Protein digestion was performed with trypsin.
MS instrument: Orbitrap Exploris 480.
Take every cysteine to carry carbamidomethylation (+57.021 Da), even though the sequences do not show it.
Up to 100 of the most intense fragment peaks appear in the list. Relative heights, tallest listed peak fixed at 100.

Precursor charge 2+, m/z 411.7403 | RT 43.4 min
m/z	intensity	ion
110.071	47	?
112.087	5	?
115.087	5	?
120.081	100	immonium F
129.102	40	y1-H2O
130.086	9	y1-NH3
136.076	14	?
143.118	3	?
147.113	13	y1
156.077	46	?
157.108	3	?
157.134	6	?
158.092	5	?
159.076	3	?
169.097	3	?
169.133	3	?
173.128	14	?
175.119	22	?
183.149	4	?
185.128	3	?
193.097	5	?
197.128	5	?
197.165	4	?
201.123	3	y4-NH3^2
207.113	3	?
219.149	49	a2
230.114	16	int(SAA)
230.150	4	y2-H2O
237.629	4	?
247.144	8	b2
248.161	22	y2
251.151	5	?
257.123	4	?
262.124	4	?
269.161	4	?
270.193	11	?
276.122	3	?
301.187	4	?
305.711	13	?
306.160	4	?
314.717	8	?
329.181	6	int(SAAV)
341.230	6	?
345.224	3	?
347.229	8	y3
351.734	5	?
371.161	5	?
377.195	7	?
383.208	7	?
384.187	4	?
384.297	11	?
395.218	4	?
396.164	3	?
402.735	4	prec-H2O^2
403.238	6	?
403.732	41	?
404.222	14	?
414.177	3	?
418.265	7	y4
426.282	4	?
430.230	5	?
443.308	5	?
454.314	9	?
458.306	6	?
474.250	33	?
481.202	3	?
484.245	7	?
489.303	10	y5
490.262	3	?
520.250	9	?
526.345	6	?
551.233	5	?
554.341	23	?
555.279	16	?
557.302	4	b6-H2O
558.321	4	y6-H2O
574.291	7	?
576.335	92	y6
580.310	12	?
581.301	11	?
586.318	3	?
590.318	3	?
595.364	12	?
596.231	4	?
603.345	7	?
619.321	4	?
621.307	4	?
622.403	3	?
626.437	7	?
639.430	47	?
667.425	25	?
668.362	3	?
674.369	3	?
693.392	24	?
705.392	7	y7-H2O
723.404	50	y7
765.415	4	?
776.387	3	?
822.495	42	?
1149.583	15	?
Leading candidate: VFSAAVTK
Confidence: 99%
Next best: none in contention
Mods: none; Explained intensity: 38%; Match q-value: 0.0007; Measured neutral mass: 821.466 Da; Order taken from the database: none